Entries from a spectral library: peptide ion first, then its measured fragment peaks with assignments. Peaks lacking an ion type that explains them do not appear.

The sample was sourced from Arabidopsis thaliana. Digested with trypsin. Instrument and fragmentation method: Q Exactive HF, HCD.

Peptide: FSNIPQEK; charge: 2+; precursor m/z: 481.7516
147.113 | 87 y1
207.113 | 419 a2
235.108 | 212 b2
258.145 | 84 y2-H2O
276.157 | 95 y2
331.141 | 73 b3-H2O
339.204 | 37 IPQ internal
349.152 | 82 b3
355.162 | 163 PQE internal
386.205 | 51 y3-H2O
387.192 | 46 y3-NH3
404.213 | 41 y3
501.267 | 999 y4
614.352 | 88 y5
728.396 | 110 y6
797.414 | 61 y7-H2O
798.403 | 66 y7-NH3
815.428 | 226 y7
Confidence: near certain, 99%

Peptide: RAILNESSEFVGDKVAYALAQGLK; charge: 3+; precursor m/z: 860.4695
147.113 | 234 y1
185.129 | 41 AI internal
186.088 | 51 QG internal
219.149 | 54 b4-NH3++
235.107 | 51 AY internal
244.131 | 112 DK internal
247.145 | 45 FV internal
257.124 | 47 AQG internal
260.197 | 73 y2
301.152 | 107 GDK internal
306.144 | 51 AYA internal
317.219 | 299 y3
341.220 | 342 ILN internal
400.220 | 130 VGDK internal
428.251 | 86 y4-NH3
445.278 | 155 y4
454.313 | 103 b4
491.752 | 101 b9-H2O++
500.755 | 57 b9++
516.315 | 243 y5
568.358 | 89 b5
574.291 | 53 b10++
581.355 | 162 y11++
629.401 | 181 y6
667.379 | 80 y13++
697.401 | 166 b6
700.437 | 284 y7
716.913 | 86 y14++
764.885 | 46 b14-H2O++
784.432 | 140 b7
790.449 | 109 y15++
814.426 | 179 b15-H2O++
823.432 | 435 b15++
843.467 | 40 a8
853.452 | 66 b8-H2O
854.461 | 141 p-H2O+++
863.500 | 453 y8
871.465 | 145 b8
934.536 | 999 y9
940.481 | 57 b17++
972.512 | 81 a9
976.001 | 90 b18++
976.505 | 126 b18++ isotope
1000.507 | 812 b9
1032.544 | 57 b19++
1033.604 | 559 y10
1068.058 | 40 b20++
1068.562 | 59 b20++ isotope
1119.584 | 89 a10
1147.575 | 554 b10
1161.703 | 102 y11
1218.648 | 179 a11
1246.642 | 587 b11
1276.721 | 74 y12
1303.665 | 179 b12
1333.749 | 332 y13
1418.691 | 461 b13
1432.815 | 78 y14
1546.787 | 55 b14
Confidence: near certain, 99%